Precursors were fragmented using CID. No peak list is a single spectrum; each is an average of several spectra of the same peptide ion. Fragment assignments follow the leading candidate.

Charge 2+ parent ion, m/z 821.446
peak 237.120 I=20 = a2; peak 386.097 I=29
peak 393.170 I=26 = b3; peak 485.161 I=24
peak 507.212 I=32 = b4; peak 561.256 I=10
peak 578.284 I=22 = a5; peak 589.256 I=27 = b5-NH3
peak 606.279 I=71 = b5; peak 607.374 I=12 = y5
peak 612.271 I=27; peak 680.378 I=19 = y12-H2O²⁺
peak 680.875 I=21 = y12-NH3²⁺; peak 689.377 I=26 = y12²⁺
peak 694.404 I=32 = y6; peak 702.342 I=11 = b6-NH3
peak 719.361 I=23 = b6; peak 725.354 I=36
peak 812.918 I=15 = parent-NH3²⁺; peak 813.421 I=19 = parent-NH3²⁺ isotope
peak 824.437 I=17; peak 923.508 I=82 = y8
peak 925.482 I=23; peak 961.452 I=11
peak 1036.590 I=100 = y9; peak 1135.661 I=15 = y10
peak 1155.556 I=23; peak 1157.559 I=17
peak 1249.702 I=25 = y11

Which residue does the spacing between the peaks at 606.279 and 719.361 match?
The step is 113.082; leucine or isoleucine (L/I) has residue mass 113.084 and matches it.

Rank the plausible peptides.
TYQNVITQSSFLIK [0.99]

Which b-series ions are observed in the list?
b3, b4, b5 and b6.

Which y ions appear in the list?
y5, y6, y8, y9, y10, y11 and y12.

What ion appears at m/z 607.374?
m/z 607.374 is due to y5, that is, the last 5 residues (SFLIK), charge 1+.